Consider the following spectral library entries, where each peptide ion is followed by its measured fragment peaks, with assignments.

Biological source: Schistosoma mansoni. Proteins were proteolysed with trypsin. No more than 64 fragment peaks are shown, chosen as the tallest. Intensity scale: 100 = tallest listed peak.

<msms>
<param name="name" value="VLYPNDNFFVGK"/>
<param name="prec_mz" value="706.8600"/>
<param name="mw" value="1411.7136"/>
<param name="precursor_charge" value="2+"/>
<peakList>
  <Peak mz="120.081" intensity="7" ann="imm F"/>
  <Peak mz="129.102" intensity="16" ann="y1-H2O"/>
  <Peak mz="130.086" intensity="8" ann="y1-NH3"/>
  <Peak mz="136.076" intensity="78" ann="imm Y"/>
  <Peak mz="147.113" intensity="13" ann="y1"/>
  <Peak mz="169.133" intensity="16"/>
  <Peak mz="185.165" intensity="65" ann="a2"/>
  <Peak mz="186.124" intensity="3" ann="y2-H2O"/>
  <Peak mz="198.260" intensity="4"/>
  <Peak mz="198.271" intensity="3"/>
  <Peak mz="199.181" intensity="100"/>
  <Peak mz="204.134" intensity="23" ann="y2"/>
  <Peak mz="212.103" intensity="8"/>
  <Peak mz="213.160" intensity="55" ann="b2"/>
  <Peak mz="217.137" intensity="9"/>
  <Peak mz="227.175" intensity="77"/>
  <Peak mz="233.128" intensity="3"/>
  <Peak mz="245.132" intensity="4"/>
  <Peak mz="270.182" intensity="3"/>
  <Peak mz="275.081" intensity="6"/>
  <Peak mz="276.065" intensity="5"/>
  <Peak mz="303.203" intensity="12" ann="y3"/>
  <Peak mz="310.176" intensity="16"/>
  <Peak mz="327.130" intensity="9" ann="PND internal"/>
  <Peak mz="340.260" intensity="6"/>
  <Peak mz="388.164" intensity="8"/>
  <Peak mz="390.108" intensity="9"/>
  <Peak mz="393.654" intensity="4"/>
  <Peak mz="393.685" intensity="5"/>
  <Peak mz="409.186" intensity="4" ann="NFF internal"/>
  <Peak mz="421.208" intensity="12"/>
  <Peak mz="424.147" intensity="3"/>
  <Peak mz="439.220" intensity="4"/>
  <Peak mz="441.173" intensity="8" ann="PNDN internal"/>
  <Peak mz="450.271" intensity="14" ann="y4"/>
  <Peak mz="503.193" intensity="7"/>
  <Peak mz="517.208" intensity="3"/>
  <Peak mz="521.148" intensity="3"/>
  <Peak mz="552.304" intensity="8"/>
  <Peak mz="560.248" intensity="4"/>
  <Peak mz="571.216" intensity="9"/>
  <Peak mz="588.242" intensity="13" ann="PNDNF internal"/>
  <Peak mz="632.237" intensity="3"/>
  <Peak mz="634.234" intensity="4"/>
  <Peak mz="666.347" intensity="11"/>
  <Peak mz="690.288" intensity="4"/>
  <Peak mz="711.381" intensity="4" ann="y6"/>
  <Peak mz="718.282" intensity="10"/>
  <Peak mz="735.311" intensity="9" ann="PNDNFF internal"/>
  <Peak mz="806.380" intensity="4"/>
  <Peak mz="817.350" intensity="12"/>
  <Peak mz="826.383" intensity="34"/>
  <Peak mz="876.349" intensity="3"/>
  <Peak mz="898.366" intensity="3"/>
  <Peak mz="923.423" intensity="5" ann="y8-NH3"/>
  <Peak mz="940.447" intensity="27" ann="y8"/>
  <Peak mz="941.397" intensity="38"/>
  <Peak mz="1020.480" intensity="3" ann="y9-NH3"/>
  <Peak mz="1032.535" intensity="17"/>
  <Peak mz="1037.504" intensity="81" ann="y9"/>
  <Peak mz="1072.442" intensity="62"/>
  <Peak mz="1119.574" intensity="8"/>
  <Peak mz="1185.525" intensity="38"/>
  <Peak mz="1200.563" intensity="11" ann="y10"/>
</peakList>
</msms>
How sure: high

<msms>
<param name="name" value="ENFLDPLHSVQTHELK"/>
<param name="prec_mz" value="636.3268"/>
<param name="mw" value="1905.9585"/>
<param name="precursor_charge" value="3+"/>
<peakList>
  <Peak mz="131.117" intensity="7"/>
  <Peak mz="136.076" intensity="19"/>
  <Peak mz="147.112" intensity="18" ann="y1"/>
  <Peak mz="173.128" intensity="9"/>
  <Peak mz="175.119" intensity="17"/>
  <Peak mz="181.061" intensity="13"/>
  <Peak mz="183.149" intensity="10"/>
  <Peak mz="199.071" intensity="6"/>
  <Peak mz="201.123" intensity="11"/>
  <Peak mz="209.056" intensity="9"/>
  <Peak mz="226.082" intensity="34" ann="b2-H2O"/>
  <Peak mz="233.165" intensity="8"/>
  <Peak mz="244.093" intensity="27" ann="b2"/>
  <Peak mz="251.151" intensity="6" ann="LH internal"/>
  <Peak mz="260.197" intensity="20" ann="y2"/>
  <Peak mz="267.109" intensity="12" ann="HE internal"/>
  <Peak mz="276.167" intensity="20"/>
  <Peak mz="308.160" intensity="4"/>
  <Peak mz="328.129" intensity="26"/>
  <Peak mz="345.157" intensity="22"/>
  <Peak mz="348.204" intensity="16" ann="PLH internal"/>
  <Peak mz="371.229" intensity="8" ann="y3-H2O"/>
  <Peak mz="373.150" intensity="22" ann="b3-H2O"/>
  <Peak mz="376.187" intensity="6" ann="FLD internal"/>
  <Peak mz="389.239" intensity="6" ann="y3"/>
  <Peak mz="398.434" intensity="10"/>
  <Peak mz="398.463" intensity="12"/>
  <Peak mz="431.187" intensity="5"/>
  <Peak mz="434.155" intensity="6"/>
  <Peak mz="435.236" intensity="4" ann="PLHS internal"/>
  <Peak mz="441.215" intensity="19"/>
  <Peak mz="459.227" intensity="4"/>
  <Peak mz="515.260" intensity="7"/>
  <Peak mz="526.301" intensity="5" ann="y4"/>
  <Peak mz="539.786" intensity="22" ann="y9++"/>
  <Peak mz="572.772" intensity="5"/>
  <Peak mz="627.345" intensity="19" ann="y5"/>
  <Peak mz="653.372" intensity="21"/>
  <Peak mz="682.316" intensity="16"/>
  <Peak mz="685.433" intensity="5"/>
  <Peak mz="702.867" intensity="5"/>
  <Peak mz="703.349" intensity="6"/>
  <Peak mz="723.406" intensity="6"/>
  <Peak mz="738.463" intensity="9"/>
  <Peak mz="755.405" intensity="17" ann="y6"/>
  <Peak mz="761.398" intensity="7"/>
  <Peak mz="766.457" intensity="23"/>
  <Peak mz="795.400" intensity="9"/>
  <Peak mz="827.388" intensity="4"/>
  <Peak mz="854.475" intensity="19" ann="y7"/>
  <Peak mz="941.506" intensity="100" ann="y8"/>
  <Peak mz="1029.504" intensity="5"/>
  <Peak mz="1060.553" intensity="14" ann="y9-H2O"/>
  <Peak mz="1077.530" intensity="31"/>
  <Peak mz="1078.560" intensity="74" ann="y9"/>
  <Peak mz="1170.644" intensity="6"/>
  <Peak mz="1191.639" intensity="7" ann="y10"/>
  <Peak mz="1288.698" intensity="57" ann="y11"/>
  <Peak mz="1317.801" intensity="8"/>
  <Peak mz="1593.626" intensity="15"/>
  <Peak mz="1593.847" intensity="39"/>
  <Peak mz="1655.340" intensity="7"/>
  <Peak mz="1729.876" intensity="8"/>
  <Peak mz="1954.744" intensity="7"/>
</peakList>
</msms>
How sure: very high

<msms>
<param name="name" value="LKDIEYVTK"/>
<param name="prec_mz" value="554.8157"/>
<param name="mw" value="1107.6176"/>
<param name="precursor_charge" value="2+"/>
<peakList>
  <Peak mz="84.045" intensity="8" ann="imm E-H2O"/>
  <Peak mz="84.081" intensity="37" ann="imm K-NH3"/>
  <Peak mz="86.097" intensity="61" ann="imm L/I"/>
  <Peak mz="87.056" intensity="4"/>
  <Peak mz="101.108" intensity="2" ann="imm K"/>
  <Peak mz="102.055" intensity="5" ann="imm E"/>
  <Peak mz="105.066" intensity="4"/>
  <Peak mz="110.071" intensity="11"/>
  <Peak mz="116.071" intensity="3"/>
  <Peak mz="120.081" intensity="30"/>
  <Peak mz="129.102" intensity="100" ann="y1-H2O"/>
  <Peak mz="130.086" intensity="13" ann="y1-NH3"/>
  <Peak mz="136.075" intensity="15" ann="imm Y"/>
  <Peak mz="147.113" intensity="20" ann="y1"/>
  <Peak mz="149.023" intensity="9"/>
  <Peak mz="159.076" intensity="3"/>
  <Peak mz="171.112" intensity="3"/>
  <Peak mz="173.128" intensity="15"/>
  <Peak mz="175.119" intensity="17"/>
  <Peak mz="183.113" intensity="3"/>
  <Peak mz="185.091" intensity="3"/>
  <Peak mz="187.144" intensity="5"/>
  <Peak mz="191.117" intensity="3"/>
  <Peak mz="197.128" intensity="5"/>
  <Peak mz="201.123" intensity="17"/>
  <Peak mz="215.139" intensity="6"/>
  <Peak mz="216.097" intensity="3"/>
  <Peak mz="219.150" intensity="4"/>
  <Peak mz="229.117" intensity="5"/>
  <Peak mz="230.149" intensity="3" ann="y2-H2O"/>
  <Peak mz="242.186" intensity="3" ann="b2"/>
  <Peak mz="244.163" intensity="2"/>
  <Peak mz="247.144" intensity="2"/>
  <Peak mz="248.160" intensity="10" ann="y2"/>
  <Peak mz="254.149" intensity="2"/>
  <Peak mz="260.196" intensity="3"/>
  <Peak mz="262.151" intensity="2"/>
  <Peak mz="272.124" intensity="2"/>
  <Peak mz="285.227" intensity="3"/>
  <Peak mz="293.112" intensity="2"/>
  <Peak mz="315.167" intensity="4"/>
  <Peak mz="347.228" intensity="4" ann="y3"/>
  <Peak mz="357.212" intensity="2" ann="b3"/>
  <Peak mz="358.160" intensity="10" ann="DIE internal"/>
  <Peak mz="435.292" intensity="5"/>
  <Peak mz="451.230" intensity="5"/>
  <Peak mz="485.255" intensity="2"/>
  <Peak mz="488.247" intensity="6"/>
  <Peak mz="510.294" intensity="4" ann="y4"/>
  <Peak mz="521.222" intensity="3" ann="DIEY internal"/>
  <Peak mz="532.309" intensity="4"/>
  <Peak mz="611.258" intensity="6"/>
  <Peak mz="631.380" intensity="5"/>
  <Peak mz="639.331" intensity="2" ann="y5"/>
  <Peak mz="682.293" intensity="5"/>
  <Peak mz="724.336" intensity="4"/>
  <Peak mz="779.401" intensity="3"/>
  <Peak mz="781.416" intensity="2"/>
  <Peak mz="849.409" intensity="2"/>
  <Peak mz="867.444" intensity="9" ann="y7"/>
  <Peak mz="880.467" intensity="2"/>
  <Peak mz="894.439" intensity="8"/>
  <Peak mz="995.503" intensity="3"/>
  <Peak mz="995.537" intensity="4" ann="y8"/>
</peakList>
</msms>
How sure: very high

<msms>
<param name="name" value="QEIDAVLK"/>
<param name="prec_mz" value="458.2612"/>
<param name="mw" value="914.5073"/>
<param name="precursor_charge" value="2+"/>
<peakList>
  <Peak mz="70.066" intensity="27"/>
  <Peak mz="72.081" intensity="78" ann="imm V"/>
  <Peak mz="74.061" intensity="4"/>
  <Peak mz="80.692" intensity="2"/>
  <Peak mz="84.045" intensity="13" ann="imm E-H2O"/>
  <Peak mz="84.081" intensity="20" ann="imm K-NH3"/>
  <Peak mz="86.097" intensity="69" ann="imm L/I"/>
  <Peak mz="87.056" intensity="7"/>
  <Peak mz="88.040" intensity="3" ann="imm D"/>
  <Peak mz="97.434" intensity="3"/>
  <Peak mz="98.097" intensity="9"/>
  <Peak mz="101.071" intensity="43" ann="a1"/>
  <Peak mz="102.055" intensity="2" ann="imm E"/>
  <Peak mz="110.072" intensity="16"/>
  <Peak mz="120.081" intensity="13"/>
  <Peak mz="129.066" intensity="14"/>
  <Peak mz="129.102" intensity="29" ann="y1-H2O"/>
  <Peak mz="130.086" intensity="11" ann="y1-NH3"/>
  <Peak mz="136.076" intensity="15"/>
  <Peak mz="138.055" intensity="3"/>
  <Peak mz="141.102" intensity="5"/>
  <Peak mz="143.118" intensity="100"/>
  <Peak mz="147.113" intensity="22" ann="y1"/>
  <Peak mz="157.134" intensity="3"/>
  <Peak mz="169.170" intensity="5"/>
  <Peak mz="171.149" intensity="24"/>
  <Peak mz="175.119" intensity="9"/>
  <Peak mz="187.144" intensity="6"/>
  <Peak mz="197.129" intensity="4"/>
  <Peak mz="197.165" intensity="11"/>
  <Peak mz="199.144" intensity="6"/>
  <Peak mz="199.418" intensity="8"/>
  <Peak mz="201.124" intensity="3"/>
  <Peak mz="229.118" intensity="3"/>
  <Peak mz="242.187" intensity="29" ann="y2-H2O"/>
  <Peak mz="246.181" intensity="16"/>
  <Peak mz="257.125" intensity="3"/>
  <Peak mz="260.198" intensity="6" ann="y2"/>
  <Peak mz="286.140" intensity="8" ann="DAV internal"/>
  <Peak mz="288.082" intensity="12"/>
  <Peak mz="328.186" intensity="3"/>
  <Peak mz="331.234" intensity="5"/>
  <Peak mz="355.161" intensity="3"/>
  <Peak mz="373.171" intensity="12"/>
  <Peak mz="387.151" intensity="4"/>
  <Peak mz="401.165" intensity="12"/>
  <Peak mz="416.286" intensity="11"/>
  <Peak mz="429.198" intensity="2" ann="EIDA internal"/>
  <Peak mz="430.302" intensity="3" ann="y4"/>
  <Peak mz="439.220" intensity="3"/>
  <Peak mz="463.231" intensity="2"/>
  <Peak mz="472.241" intensity="12"/>
  <Peak mz="500.236" intensity="9"/>
  <Peak mz="531.312" intensity="5"/>
  <Peak mz="545.329" intensity="9" ann="y5"/>
  <Peak mz="646.340" intensity="46"/>
  <Peak mz="653.834" intensity="2"/>
  <Peak mz="658.413" intensity="3" ann="y6"/>
  <Peak mz="674.613" intensity="2"/>
  <Peak mz="717.413" intensity="12"/>
  <Peak mz="745.410" intensity="18"/>
  <Peak mz="757.412" intensity="3"/>
  <Peak mz="786.476" intensity="3"/>
  <Peak mz="950.944" intensity="2"/>
</peakList>
</msms>
How sure: very high

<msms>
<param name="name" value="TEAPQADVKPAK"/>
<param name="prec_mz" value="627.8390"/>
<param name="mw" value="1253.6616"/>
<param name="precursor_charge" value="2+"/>
<peakList>
  <Peak mz="101.071" intensity="15" ann="imm Q"/>
  <Peak mz="110.072" intensity="27"/>
  <Peak mz="112.642" intensity="2"/>
  <Peak mz="115.087" intensity="11"/>
  <Peak mz="129.102" intensity="46" ann="y1-H2O"/>
  <Peak mz="130.086" intensity="11" ann="y1-NH3"/>
  <Peak mz="140.071" intensity="4"/>
  <Peak mz="141.102" intensity="9" ann="AP-CO internal"/>
  <Peak mz="147.113" intensity="18" ann="y1"/>
  <Peak mz="166.061" intensity="22"/>
  <Peak mz="168.066" intensity="4"/>
  <Peak mz="169.097" intensity="11" ann="AP internal"/>
  <Peak mz="175.119" intensity="10"/>
  <Peak mz="185.092" intensity="5"/>
  <Peak mz="195.088" intensity="4"/>
  <Peak mz="198.123" intensity="9" ann="PQ-CO internal"/>
  <Peak mz="198.133" intensity="21"/>
  <Peak mz="200.140" intensity="3" ann="y2-H2O"/>
  <Peak mz="203.102" intensity="45" ann="a2"/>
  <Peak mz="218.150" intensity="8" ann="y2"/>
  <Peak mz="223.155" intensity="5"/>
  <Peak mz="226.119" intensity="27" ann="PQ internal"/>
  <Peak mz="231.097" intensity="100" ann="b2"/>
  <Peak mz="234.124" intensity="12"/>
  <Peak mz="251.150" intensity="27"/>
  <Peak mz="260.197" intensity="3"/>
  <Peak mz="288.357" intensity="2"/>
  <Peak mz="297.156" intensity="10" ann="APQ internal"/>
  <Peak mz="297.191" intensity="4" ann="y3-H2O"/>
  <Peak mz="302.135" intensity="22" ann="b3"/>
  <Peak mz="315.202" intensity="53" ann="y3"/>
  <Peak mz="326.136" intensity="3"/>
  <Peak mz="327.178" intensity="4"/>
  <Peak mz="394.173" intensity="3"/>
  <Peak mz="403.490" intensity="3"/>
  <Peak mz="403.529" intensity="4"/>
  <Peak mz="412.182" intensity="32" ann="PQAD internal"/>
  <Peak mz="443.299" intensity="13" ann="y4"/>
  <Peak mz="445.275" intensity="3"/>
  <Peak mz="477.275" intensity="4" ann="y9++"/>
  <Peak mz="483.220" intensity="6"/>
  <Peak mz="483.257" intensity="5"/>
  <Peak mz="499.267" intensity="13"/>
  <Peak mz="511.251" intensity="18" ann="PQADV internal"/>
  <Peak mz="512.798" intensity="3" ann="y10++"/>
  <Peak mz="542.366" intensity="25" ann="y5"/>
  <Peak mz="562.342" intensity="3"/>
  <Peak mz="582.284" intensity="5"/>
  <Peak mz="603.347" intensity="6"/>
  <Peak mz="610.341" intensity="4"/>
  <Peak mz="639.347" intensity="13" ann="PQADVK internal"/>
  <Peak mz="657.393" intensity="21" ann="y6"/>
  <Peak mz="710.421" intensity="4" ann="y7-H2O"/>
  <Peak mz="728.429" intensity="59" ann="y7"/>
  <Peak mz="801.033" intensity="4"/>
  <Peak mz="818.515" intensity="4"/>
  <Peak mz="839.463" intensity="14" ann="y8-NH3"/>
  <Peak mz="839.807" intensity="4"/>
  <Peak mz="856.490" intensity="36" ann="y8"/>
  <Peak mz="882.368" intensity="5"/>
  <Peak mz="947.489" intensity="4"/>
  <Peak mz="953.541" intensity="97" ann="y9"/>
  <Peak mz="1004.500" intensity="56"/>
  <Peak mz="1024.575" intensity="22" ann="y10"/>
</peakList>
</msms>
How sure: very high